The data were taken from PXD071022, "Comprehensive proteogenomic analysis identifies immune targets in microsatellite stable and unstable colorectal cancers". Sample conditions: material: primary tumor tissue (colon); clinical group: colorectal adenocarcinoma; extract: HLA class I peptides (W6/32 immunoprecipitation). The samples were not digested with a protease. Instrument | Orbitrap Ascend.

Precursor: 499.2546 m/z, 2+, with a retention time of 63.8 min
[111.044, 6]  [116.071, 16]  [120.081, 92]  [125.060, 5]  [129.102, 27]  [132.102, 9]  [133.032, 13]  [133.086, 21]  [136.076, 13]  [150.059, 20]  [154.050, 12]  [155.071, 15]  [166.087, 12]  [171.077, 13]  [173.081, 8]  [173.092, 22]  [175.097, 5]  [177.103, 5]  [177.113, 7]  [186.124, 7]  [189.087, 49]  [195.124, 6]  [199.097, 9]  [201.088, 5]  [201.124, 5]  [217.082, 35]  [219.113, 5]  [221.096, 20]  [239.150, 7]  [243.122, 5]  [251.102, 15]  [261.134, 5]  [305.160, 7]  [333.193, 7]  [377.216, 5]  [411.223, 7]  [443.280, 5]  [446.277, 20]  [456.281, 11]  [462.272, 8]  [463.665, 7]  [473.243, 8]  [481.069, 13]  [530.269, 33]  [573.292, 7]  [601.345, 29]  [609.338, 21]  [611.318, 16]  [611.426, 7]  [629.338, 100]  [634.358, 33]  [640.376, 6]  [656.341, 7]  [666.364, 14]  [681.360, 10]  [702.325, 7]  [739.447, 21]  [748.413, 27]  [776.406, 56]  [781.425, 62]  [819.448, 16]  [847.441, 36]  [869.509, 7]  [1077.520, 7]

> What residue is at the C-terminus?
Proline, i.e. P.

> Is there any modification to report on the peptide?
No modification to report.

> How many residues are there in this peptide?
Length: 9 residues.

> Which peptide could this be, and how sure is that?
SEFGKIYGP
Est. probability: 0.95
Close rivals: none close

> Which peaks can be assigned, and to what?
116.071: y1 | 120.081: imm F | 136.076: imm Y | 173.092: y2 | 189.087: a2 | 217.082: b2 | 333.193: internal-FGK | 446.277: internal-FGKI | 462.272: internal-GKIY | 634.358: y6 | 781.425: y7

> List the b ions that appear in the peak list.
b2.

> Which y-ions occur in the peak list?
y1, y2, y6 and y7.

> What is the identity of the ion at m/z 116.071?
The ion y1 gives the peak at m/z 116.071; it corresponds to the last residue (P), charge 1+.

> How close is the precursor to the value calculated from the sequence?
Calc. m/z 499.2531, error +3.0 ppm.